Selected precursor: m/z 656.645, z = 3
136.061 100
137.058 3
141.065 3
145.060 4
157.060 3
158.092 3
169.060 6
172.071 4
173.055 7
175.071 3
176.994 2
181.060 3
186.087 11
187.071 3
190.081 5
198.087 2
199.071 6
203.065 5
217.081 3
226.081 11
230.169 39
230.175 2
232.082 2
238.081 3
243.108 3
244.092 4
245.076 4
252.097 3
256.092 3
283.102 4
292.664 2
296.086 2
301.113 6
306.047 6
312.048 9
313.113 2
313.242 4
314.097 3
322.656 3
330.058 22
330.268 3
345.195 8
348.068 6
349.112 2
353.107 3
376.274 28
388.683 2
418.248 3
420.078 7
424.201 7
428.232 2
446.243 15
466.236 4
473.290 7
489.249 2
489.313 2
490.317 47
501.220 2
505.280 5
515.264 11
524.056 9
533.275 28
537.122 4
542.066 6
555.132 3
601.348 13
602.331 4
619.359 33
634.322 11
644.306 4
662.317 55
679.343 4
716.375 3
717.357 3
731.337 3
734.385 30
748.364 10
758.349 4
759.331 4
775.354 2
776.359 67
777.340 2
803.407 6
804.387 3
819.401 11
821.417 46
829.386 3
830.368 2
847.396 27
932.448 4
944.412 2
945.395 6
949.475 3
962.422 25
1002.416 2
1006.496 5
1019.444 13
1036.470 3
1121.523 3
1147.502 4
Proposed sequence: (tmt)-DTSENADGQSDENK(tmt)
Probability correct: 0.99
Other candidates: none
Mods: a TMT 6/10/11-plex tag on the N-terminus and a TMT 6/10/11-plex tag on K14 | Monoisotopic mass: 1966.9122 Da | Backbone bonds with an ion: 13 of 13 | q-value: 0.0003 | Protein: Matrin-3 (MATR3, P43243) | Protein positions: 757-770 | Species: Homo sapiens | Precursor neutral mass: 1966.913 Da | Order taken from the database: none
Labelled peaks: 376.274: y1, 490.317: y2, 619.359: y3, 734.385: y4, 821.417: y5, 949.475: y6, 1006.496: y7, 1121.523: y8, 345.195: b1, 446.243: b2, 533.275: b3, 662.317: b4, 776.359: b5, 847.396: b6, 962.422: b7, 1019.444: b8, 1147.502: b9, 473.290: y2-NH3, 601.348: y3-H2O, 602.331: y3-NH3, 716.375: y4-H2O, 717.357: y4-NH3, 803.407: y5-H2O, 804.387: y5-NH3, 932.448: y6-NH3, 466.236: y6-H2O(2+), 428.232: b2-H2O, 515.264: b3-H2O, 644.306: b4-H2O, 758.349: b5-H2O, 759.331: b5-NH3, 829.386: b6-H2O, 830.368: b6-NH3, 944.412: b7-H2O, 945.395: b7-NH3, 1002.416: b8-NH3, 418.248: a2, 505.280: a3, 634.322: a4, 748.364: a5, 819.401: a6, 145.060: int. DG-CO, 158.092: int. NA-CO, 173.055: int. DG, 175.071: int. SD-CO, 186.087: int. NA, 187.071: int. AD, 199.071: int. SE-H2O, 203.065: int. SD, 217.081: int. SE, 226.081: int. EN-H2O, 244.092: int. EN, 245.076: int. DE, 301.113: int. NAD, 230.169: cleaved tag

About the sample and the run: In terms of species, the sample is from Homo sapiens. Sample conditions: material: cells; medium: IMDM with GlutaMAX and 10% fetal bovine serum; extract: pSer/pThr phosphopeptides (Ti4+-IMAC). Digestion was done with trypsin. Spectra were acquired by HCD fragmentation; the instrument was Q Exactive Plus.